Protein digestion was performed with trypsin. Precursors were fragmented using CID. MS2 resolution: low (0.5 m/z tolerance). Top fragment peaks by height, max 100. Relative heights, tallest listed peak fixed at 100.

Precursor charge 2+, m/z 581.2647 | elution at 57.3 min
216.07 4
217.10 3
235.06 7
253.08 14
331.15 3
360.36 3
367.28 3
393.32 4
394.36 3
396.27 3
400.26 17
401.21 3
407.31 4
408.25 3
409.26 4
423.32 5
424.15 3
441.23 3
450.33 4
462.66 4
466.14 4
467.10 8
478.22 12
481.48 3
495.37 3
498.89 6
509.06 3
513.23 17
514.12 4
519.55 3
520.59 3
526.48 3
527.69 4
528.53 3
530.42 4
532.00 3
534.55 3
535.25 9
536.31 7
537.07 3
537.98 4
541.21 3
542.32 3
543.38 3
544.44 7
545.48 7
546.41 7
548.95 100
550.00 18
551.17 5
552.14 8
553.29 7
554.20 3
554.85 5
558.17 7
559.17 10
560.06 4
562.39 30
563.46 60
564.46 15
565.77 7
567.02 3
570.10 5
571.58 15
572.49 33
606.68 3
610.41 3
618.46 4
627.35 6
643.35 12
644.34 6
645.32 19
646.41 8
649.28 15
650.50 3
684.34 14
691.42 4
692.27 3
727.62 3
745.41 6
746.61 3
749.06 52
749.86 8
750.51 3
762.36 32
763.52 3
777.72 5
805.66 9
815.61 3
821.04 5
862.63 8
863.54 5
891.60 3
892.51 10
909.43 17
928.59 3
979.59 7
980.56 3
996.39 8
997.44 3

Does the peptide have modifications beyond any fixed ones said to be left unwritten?
The answer is no.

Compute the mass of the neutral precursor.
Take the m/z, subtract 1.00728, multiply what remains by 2, and you get 1160.515 Da.

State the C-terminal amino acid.
The residue is phenylalanine (F).

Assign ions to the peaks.
y2 +SF (253.08), y3 +F (400.26), y4 +L (513.23), y5 +N (627.35), y6 +G (684.34), b2 +SQ (216.07), b3 +D (331.15), b4 +F (478.22), b5 +G (535.25), b6 +N (649.28), b7 +L (762.36), b8 +F (909.43), b9 +S (996.39), b7-NH3 (745.41), prec-H2O^2 (572.49), y3 isotope (401.21), y4 isotope (514.12), b7-NH3 isotope (746.61), b7 isotope (763.52), b9 isotope (997.44)

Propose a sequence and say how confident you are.
SQDFGNLFSF, probability 0.99

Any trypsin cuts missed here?
No.

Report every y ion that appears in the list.
y2, y3, y4, y5 and y6.

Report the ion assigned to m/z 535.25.
The annotation at m/z 535.25 is b5, which stands for the first 5 residues (SQDFG), charge 1+.

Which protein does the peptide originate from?
DNA topoisomerase 2-beta (TOP2B, Q02880), residues 1441 to 1450.